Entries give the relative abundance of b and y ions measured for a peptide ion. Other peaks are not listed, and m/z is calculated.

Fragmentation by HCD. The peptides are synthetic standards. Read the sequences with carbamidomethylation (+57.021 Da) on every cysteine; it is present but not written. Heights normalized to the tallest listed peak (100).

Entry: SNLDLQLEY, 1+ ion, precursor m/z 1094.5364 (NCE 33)
182.081;6 y1 / 202.082;88 b2
311.124;4 y2 / 315.166;38 b3
424.208;2 y3 / 430.193;100 b4
543.277;49 b5 / 552.266;2 y4
671.336;24 b6 / 784.420;12 b7
913.463;1 b8

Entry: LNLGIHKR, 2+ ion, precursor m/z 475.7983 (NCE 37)
175.119;43 y1 / 228.134;68 b2
277.182;4 y4^2+ / 303.214;14 y2
305.693;13 y5^2+ / 341.218;1 b3
362.235;21 y6^2+ / 398.240;3 b4
419.256;11 y7^2+ / 440.273;37 y3
553.357;14 y4 / 610.378;100 y5
648.383;1 b6 / 723.462;54 y6
837.505;28 y7

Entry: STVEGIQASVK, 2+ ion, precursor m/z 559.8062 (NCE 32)
147.113;8 y1 / 189.087;36 b2
246.181;5 y2 / 288.155;7 b3
333.213;13 y3 / 404.250;16 y4
416.232;1 y8^2+ / 417.198;4 b4
465.766;5 y9^2+ / 474.219;2 b5
516.290;1 y10^2+ / 532.309;20 y5
587.304;1 b6 / 645.393;10 y6
702.414;96 y7 / 786.399;1 b8
831.457;100 y8 / 930.525;46 y9
1031.573;1 y10

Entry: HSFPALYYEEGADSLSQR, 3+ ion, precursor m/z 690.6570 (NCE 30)
175.119;11 y1 / 225.098;6 b2
235.113;2 b4^2+ / 303.178;10 y2
327.174;2 b6^2+ / 372.167;12 b3
390.210;42 y3 / 408.706;13 b7^2+
481.731;2 y9^2+ / 490.237;12 b8^2+
503.294;13 y4 / 540.257;17 b5
554.759;2 b9^2+ / 590.326;45 y5
653.341;71 b6 / 705.353;56 y6
776.390;26 y7 / 816.404;99 b7
833.411;100 y8 / 962.454;59 y9
979.467;23 b8 / 1091.496;30 y10
1108.510;20 b9 / 1237.552;5 b10
1254.560;11 y11 / 1294.574;2 b11

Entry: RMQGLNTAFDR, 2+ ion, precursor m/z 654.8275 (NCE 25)
175.119;100 y1 / 288.149;3 b2
290.146;3 y2 / 609.299;7 y5
700.356;5 b6 / 872.441;18 b8
1019.509;10 b9 / 1021.506;4 y9
1134.536;79 b10 / 1152.547;16 y10

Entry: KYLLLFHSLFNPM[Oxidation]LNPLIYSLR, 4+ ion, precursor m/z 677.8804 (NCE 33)
175.119;7 y1 / 375.235;4 y3
431.263;19 y7^2+ / 458.276;4 b7^2+
501.792;5 b8^2+ / 538.298;30 y4
558.334;8 b9^2+ / 631.418;3 b5
631.868;14 b10^2+ / 651.382;43 y5
688.890;100 b11^2+ / 737.416;10 b12^2+
764.466;10 y6 / 778.486;4 b6
810.934;10 b13^2+ / 861.519;75 y7
924.497;5 b15^2+ / 975.562;15 y8
1088.646;8 y9 / 1376.772;5 b11

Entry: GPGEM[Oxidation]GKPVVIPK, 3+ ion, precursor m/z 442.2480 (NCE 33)
147.113;45 y1 / 155.081;22 b2
212.103;6 b3 / 244.166;100 y2
326.723;18 y6^2+ / 341.146;4 b4
357.250;8 y3 / 456.318;7 y4
488.181;3 b5 / 492.799;8 y9^2+
555.386;3 y5 / 585.831;30 y11^2+
652.439;20 y6 / 673.297;4 b7
770.350;5 b8 / 837.556;3 y8
968.487;5 b10

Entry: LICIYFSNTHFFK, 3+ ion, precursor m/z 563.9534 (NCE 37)
147.113;35 y1 / 227.175;34 b2
294.181;31 y2 / 387.206;38 b3
441.250;32 y3 / 514.253;7 y8^2+
578.309;44 y4 / 595.785;14 y9^2+
679.356;25 y5 / 793.399;22 y6
880.431;100 y7 / 1027.500;92 y8
1190.563;94 y9 / 1303.647;6 y10

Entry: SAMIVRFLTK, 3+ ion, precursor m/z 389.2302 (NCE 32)
147.113;98 y1 / 159.076;59 b2
248.160;59 y2 / 382.245;12 y6^2+
438.787;68 y7^2+ / 504.307;60 y8^2+
539.826;15 y9^2+ / 664.414;27 y5
763.482;100 y6 / 876.567;48 y7